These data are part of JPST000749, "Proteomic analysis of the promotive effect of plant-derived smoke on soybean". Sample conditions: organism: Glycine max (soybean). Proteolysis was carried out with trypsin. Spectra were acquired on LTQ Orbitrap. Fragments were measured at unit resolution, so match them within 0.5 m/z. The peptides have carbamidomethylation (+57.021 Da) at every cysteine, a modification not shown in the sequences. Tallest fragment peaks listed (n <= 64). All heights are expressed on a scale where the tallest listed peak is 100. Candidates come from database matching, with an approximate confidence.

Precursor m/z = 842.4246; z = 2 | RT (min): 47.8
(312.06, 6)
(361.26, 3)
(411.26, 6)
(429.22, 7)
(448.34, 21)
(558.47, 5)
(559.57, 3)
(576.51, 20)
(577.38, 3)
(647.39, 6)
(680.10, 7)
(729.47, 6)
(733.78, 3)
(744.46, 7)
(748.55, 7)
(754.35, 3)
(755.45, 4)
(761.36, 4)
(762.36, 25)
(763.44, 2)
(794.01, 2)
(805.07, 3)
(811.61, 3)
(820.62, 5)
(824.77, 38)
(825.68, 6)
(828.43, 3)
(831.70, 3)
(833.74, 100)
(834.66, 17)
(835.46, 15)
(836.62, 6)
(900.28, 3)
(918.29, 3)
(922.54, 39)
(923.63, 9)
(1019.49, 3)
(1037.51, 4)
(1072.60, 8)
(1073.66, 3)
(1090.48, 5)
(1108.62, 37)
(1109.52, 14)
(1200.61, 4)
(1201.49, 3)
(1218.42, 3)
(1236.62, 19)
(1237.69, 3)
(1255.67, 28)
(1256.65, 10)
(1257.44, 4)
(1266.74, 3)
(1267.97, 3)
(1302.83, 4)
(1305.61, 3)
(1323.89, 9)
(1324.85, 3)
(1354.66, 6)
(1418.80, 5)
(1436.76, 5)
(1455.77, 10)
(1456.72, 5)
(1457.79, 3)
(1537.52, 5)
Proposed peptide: PMTVFWSSTAQSLTK
Estimated probability: 0.99
Alternatives: -
Mods: none
Monoisotopic mass: 1682.8338 Da
Precursor mass error: +0.5 ppm
Share of listed intensity explained: 69%
Backbone bonds with an ion: 12 of 14
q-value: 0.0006
Stretches of unproven order: A10-Q11, T14-K15
Peak assignments: y3 = 361.26, b4-H2O = 411.26, b4 = 429.22, y4 = 448.34, y5 or b5 = 576.51, y6 = 647.39, b6-H2O = 744.46, y7 = 748.55, b6 = 762.36, b6 M+1 = 763.44, y14 2+ = 794.01, p-H2O 2+ = 833.74, y8 = 835.46, y8 M+1 = 836.62, y9 = 922.54, y9 M+1 = 923.63, b9-H2O = 1019.49, b9 = 1037.51, y10 = 1108.62, y10 M+1 = 1109.52, b11 = 1236.62, y11 = 1255.67, y11 M+1 = 1256.65, b12-H2O = 1305.61, y12 = 1354.66, b13-H2O = 1418.80, b13 = 1436.76, y13 = 1455.77, y13 M+1 = 1456.72